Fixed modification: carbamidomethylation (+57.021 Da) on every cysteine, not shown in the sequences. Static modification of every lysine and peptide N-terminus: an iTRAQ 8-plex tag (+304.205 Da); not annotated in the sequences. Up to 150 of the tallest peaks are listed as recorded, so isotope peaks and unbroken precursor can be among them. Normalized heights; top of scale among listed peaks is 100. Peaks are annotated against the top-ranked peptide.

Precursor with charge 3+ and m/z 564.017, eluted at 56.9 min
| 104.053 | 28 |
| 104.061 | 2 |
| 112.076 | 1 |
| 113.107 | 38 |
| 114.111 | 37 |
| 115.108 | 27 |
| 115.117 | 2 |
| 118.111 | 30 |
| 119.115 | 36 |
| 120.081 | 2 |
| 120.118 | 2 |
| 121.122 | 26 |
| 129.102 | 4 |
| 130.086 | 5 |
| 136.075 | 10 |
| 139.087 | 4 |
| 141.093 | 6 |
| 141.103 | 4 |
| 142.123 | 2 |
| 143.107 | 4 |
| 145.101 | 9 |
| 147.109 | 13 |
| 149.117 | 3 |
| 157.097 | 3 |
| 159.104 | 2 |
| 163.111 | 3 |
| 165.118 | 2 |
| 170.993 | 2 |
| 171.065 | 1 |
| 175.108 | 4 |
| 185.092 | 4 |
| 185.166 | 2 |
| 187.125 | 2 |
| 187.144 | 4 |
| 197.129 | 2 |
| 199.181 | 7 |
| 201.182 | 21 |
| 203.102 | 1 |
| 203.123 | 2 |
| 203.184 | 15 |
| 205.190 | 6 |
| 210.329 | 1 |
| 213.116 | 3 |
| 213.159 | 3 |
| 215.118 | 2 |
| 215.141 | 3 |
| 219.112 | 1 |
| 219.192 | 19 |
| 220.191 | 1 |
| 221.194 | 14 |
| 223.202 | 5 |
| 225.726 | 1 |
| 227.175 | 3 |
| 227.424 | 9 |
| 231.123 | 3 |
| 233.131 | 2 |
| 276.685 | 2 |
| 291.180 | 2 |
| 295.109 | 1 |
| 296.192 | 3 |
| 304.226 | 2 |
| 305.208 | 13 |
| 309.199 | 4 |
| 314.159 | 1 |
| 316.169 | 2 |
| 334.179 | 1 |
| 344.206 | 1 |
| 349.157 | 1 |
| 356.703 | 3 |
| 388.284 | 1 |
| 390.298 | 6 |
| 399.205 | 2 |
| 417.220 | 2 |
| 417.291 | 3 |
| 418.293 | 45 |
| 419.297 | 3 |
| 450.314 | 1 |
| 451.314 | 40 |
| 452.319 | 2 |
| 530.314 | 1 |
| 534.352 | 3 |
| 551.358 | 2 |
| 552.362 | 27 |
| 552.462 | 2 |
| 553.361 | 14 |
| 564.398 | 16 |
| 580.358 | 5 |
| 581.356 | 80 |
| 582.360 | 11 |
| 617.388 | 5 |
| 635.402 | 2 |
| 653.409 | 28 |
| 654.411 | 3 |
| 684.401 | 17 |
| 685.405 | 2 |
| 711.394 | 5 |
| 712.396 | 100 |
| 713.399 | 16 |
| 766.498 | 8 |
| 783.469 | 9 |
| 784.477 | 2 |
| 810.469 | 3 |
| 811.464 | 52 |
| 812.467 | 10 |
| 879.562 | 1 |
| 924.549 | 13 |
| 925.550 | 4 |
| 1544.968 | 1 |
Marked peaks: 451.314 = y(1) | 552.362 = y(2) | 276.685 = y(2)²⁺ | 653.409 = y(3) | 766.498 = y(4) | 418.293 = b(1) | 581.356 = b(2) | 712.396 = b(3) | 811.464 = b(4) | 924.549 = b(5) | 534.352 = y(2)-H2O | 635.402 = y(3)-H2O | 390.298 = a(1) | 684.401 = a(3) | 783.469 = a(4) | 175.108 = int TT-CO | 185.092 = int TT-H2O | 199.181 = int LI-CO | 203.102 = int TT | 213.159 = int VL | 227.175 = int LI | 295.109 = int YM | 104.053 = imm M | 136.075 = imm Y | 305.208 = intact tag | 113.107 = reporter ion | 114.111 = reporter ion | 115.108 = reporter ion | 115.117 = reporter ion | 118.111 = reporter ion | 119.115 = reporter ion | 120.118 = reporter ion | 121.122 = reporter ion | 419.297 = b(1) 13C | 452.319 = y(1) 13C | 553.361 = y(2) 13C | 582.360 = b(2) 13C | 654.411 = y(3) 13C | 685.405 = a(3) 13C | 713.399 = b(3) 13C | 784.477 = a(4) 13C | 812.467 = b(4) 13C | 925.550 = b(5) 13C
Shortlist:
1. LYMVLITTK, probability 99%
Elemental formula: C65[13C]14H136N16[15N]2O19S; Theoretical neutral mass: 1689.0360 Da; Backbone bonds with an ion: 8 of 8; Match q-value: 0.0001

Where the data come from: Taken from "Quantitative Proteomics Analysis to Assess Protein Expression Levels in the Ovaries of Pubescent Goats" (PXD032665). Species: Capra hircus. Sample conditions: strain: Anhui white goat; material: ovary; itraq mix: prepubertal and pubertal ovaries. Protein cleavage by trypsin. Acquisition instrument: Q Exactive HF.